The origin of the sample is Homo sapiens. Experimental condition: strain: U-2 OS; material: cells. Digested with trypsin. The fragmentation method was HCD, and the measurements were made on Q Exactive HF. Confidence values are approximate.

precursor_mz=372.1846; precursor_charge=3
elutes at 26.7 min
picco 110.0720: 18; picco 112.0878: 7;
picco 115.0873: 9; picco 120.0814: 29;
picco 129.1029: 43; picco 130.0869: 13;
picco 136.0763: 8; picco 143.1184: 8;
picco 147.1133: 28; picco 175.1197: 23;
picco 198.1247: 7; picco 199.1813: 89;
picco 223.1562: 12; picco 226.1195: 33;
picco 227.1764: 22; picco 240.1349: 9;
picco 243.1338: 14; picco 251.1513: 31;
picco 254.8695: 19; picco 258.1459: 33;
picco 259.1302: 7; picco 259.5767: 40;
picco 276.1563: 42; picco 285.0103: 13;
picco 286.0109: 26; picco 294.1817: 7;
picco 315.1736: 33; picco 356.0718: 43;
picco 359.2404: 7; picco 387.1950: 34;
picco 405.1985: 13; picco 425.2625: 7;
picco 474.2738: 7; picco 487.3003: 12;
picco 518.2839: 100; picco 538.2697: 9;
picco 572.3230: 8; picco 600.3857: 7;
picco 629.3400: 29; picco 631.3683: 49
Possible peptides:
* HLPNDPM(ox)FK (prob. 0.98)
Theoretical neutral mass: 1113.5277 Da; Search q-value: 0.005; Species: Homo sapiens
Ion assignments:
* 110.0720 = Imm-H
* 120.0814 = Imm-F
* 129.1029 = y1-H2O
* 130.0869 = y1-NH3
* 147.1133 = y1
* 223.1562 = a2
* 251.1513 = b2
* 294.1817 = y2
* 474.2738 = y4-CH4SO
* 538.2697 = y4